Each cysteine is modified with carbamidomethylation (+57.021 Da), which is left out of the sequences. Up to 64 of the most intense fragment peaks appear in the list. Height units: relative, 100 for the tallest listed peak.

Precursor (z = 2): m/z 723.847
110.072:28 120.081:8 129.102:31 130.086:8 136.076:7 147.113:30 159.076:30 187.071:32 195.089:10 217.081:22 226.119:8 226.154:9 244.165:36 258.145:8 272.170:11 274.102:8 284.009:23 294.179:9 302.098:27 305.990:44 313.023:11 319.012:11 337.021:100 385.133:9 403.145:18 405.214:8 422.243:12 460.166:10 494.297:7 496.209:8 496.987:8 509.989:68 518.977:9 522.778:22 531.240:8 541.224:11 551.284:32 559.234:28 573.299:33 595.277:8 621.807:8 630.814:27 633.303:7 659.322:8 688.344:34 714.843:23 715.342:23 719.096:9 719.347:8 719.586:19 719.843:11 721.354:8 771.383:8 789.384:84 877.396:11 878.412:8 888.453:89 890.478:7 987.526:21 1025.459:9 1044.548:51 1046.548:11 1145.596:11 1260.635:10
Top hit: GEDTGVVTHEQFK
Match confidence: 99%
PTMs: none | Calculated mass: 1445.6787 Da | Backbone bonds with an ion: 11 of 12 | From protein: Serine/threonine-protein kinase PAK 6 (PAK6, Q9NQU5) | Organism: Homo sapiens | Residues whose order the peaks leave open: G1-E2
Annotation:
110.072 → imm H
120.081 → imm F
129.102 → y1-H2O
130.086 → y1-NH3
147.113 → y1
159.076 → a2
187.071 → b2
217.081 → internal-DT
258.145 → internal-TGV
274.102 → a3
294.179 → y2
302.098 → b3
385.133 → b4-H2O
403.145 → b4
405.214 → y3-NH3
422.243 → y3
460.166 → b5
522.778 → y9^2
531.240 → a6
541.224 → b6-H2O
551.284 → y4
559.234 → b6
573.299 → y10^2
621.807 → y11-H2O^2
630.814 → y11^2
688.344 → y5
714.843 → parent-H2O^2
715.342 → parent-NH3^2
771.383 → y6-H2O
789.384 → y6
888.453 → y7
987.526 → y8
1025.459 → b10
1044.548 → y9
1145.596 → y10
1260.635 → y11

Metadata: In terms of species, the sample is from Homo sapiens. Fragmentation = HCD.